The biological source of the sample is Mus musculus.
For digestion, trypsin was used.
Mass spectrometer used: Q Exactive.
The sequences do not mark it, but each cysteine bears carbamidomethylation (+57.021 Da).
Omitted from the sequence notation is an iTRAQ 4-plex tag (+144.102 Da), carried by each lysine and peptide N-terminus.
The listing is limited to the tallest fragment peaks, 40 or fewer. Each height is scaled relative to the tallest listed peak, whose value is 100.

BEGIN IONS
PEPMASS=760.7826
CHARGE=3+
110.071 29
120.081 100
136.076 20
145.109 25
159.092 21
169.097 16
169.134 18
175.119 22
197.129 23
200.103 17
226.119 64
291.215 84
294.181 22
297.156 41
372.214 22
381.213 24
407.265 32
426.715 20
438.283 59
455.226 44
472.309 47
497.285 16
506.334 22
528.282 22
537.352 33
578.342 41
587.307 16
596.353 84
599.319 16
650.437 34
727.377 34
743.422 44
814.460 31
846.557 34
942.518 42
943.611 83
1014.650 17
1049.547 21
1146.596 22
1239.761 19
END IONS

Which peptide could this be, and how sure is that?
  APPSVFAQVPQAPPVLVFK	firm, 99%

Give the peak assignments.
291.215 y_1+ +K; 438.283 y_2+ +F; 537.352 y_3+ +V; 650.437 y_4+ +L; 846.557 y_6+ +PV; 943.611 y_7+ +P; 472.309 y_7++; 1014.650 y_8+ +A; 1239.761 y_10+ +PQ; 497.285 b_4+; 596.353 b_5+ +V; 743.422 b_6+ +F; 814.460 b_7+ +A; 942.518 b_8+ +Q; 578.342 b_5-H2O+; 169.097 AP internal; 169.134 VP-CO internal; 197.129 VP internal; 200.103 AQ internal; 226.119 PQ internal; 294.181 PPV internal; 297.156 PQA internal; 381.213 PPSV internal; 407.265 PPVL internal; 506.334 PPVLV internal; 528.282 PPSVF internal; 599.319 PPSVFA internal; 120.081 imm F; 145.109 whole tag

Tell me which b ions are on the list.
b4, b5, b6, b7 and b8.